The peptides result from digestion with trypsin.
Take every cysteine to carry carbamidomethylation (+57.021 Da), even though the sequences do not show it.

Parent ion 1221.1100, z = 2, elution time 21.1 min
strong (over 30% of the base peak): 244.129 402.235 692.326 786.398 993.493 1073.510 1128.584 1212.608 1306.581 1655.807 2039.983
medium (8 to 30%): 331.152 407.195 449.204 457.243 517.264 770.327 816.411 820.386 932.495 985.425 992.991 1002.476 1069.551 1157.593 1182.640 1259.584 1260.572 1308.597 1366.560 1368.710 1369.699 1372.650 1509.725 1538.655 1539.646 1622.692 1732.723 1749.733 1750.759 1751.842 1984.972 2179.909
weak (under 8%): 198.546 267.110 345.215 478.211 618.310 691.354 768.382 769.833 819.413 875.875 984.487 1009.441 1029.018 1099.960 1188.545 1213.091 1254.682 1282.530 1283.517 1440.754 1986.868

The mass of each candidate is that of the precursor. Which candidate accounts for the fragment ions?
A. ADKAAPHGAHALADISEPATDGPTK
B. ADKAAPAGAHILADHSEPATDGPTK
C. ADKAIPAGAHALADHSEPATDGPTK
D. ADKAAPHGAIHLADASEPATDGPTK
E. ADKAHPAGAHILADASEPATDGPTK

D, ADKAAPHGAIHLADASEPATDGPTK.

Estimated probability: 99%
Marked peaks: 345.22 (y(3)) | 402.24 (y(4)) | 517.26 (y(5)) | 618.31 (y(6)) | 786.40 (y(8)) | 1002.48 (y(10)) | 1073.51 (y(11)) | 1188.55 (y(12)) | 1259.58 (y(13)) | 1372.65 (y(14)) | 1509.73 (y(15)) | 1984.97 (y(20)) | 992.99 (y(20)^2) | 457.24 (b(5)) | 691.35 (b(7)) | 819.41 (b(9)) | 932.50 (b(10)) | 1069.55 (b(11)) | 1182.64 (b(12)) | 1368.71 (b(14)) | 1655.81 (b(17)) | 2039.98 (b(21)) | 768.38 (y(8)-H2O) | 984.49 (y(20)-NH3^2) | 1212.61 (precursor-NH3^2) | 244.13 (internal-DK)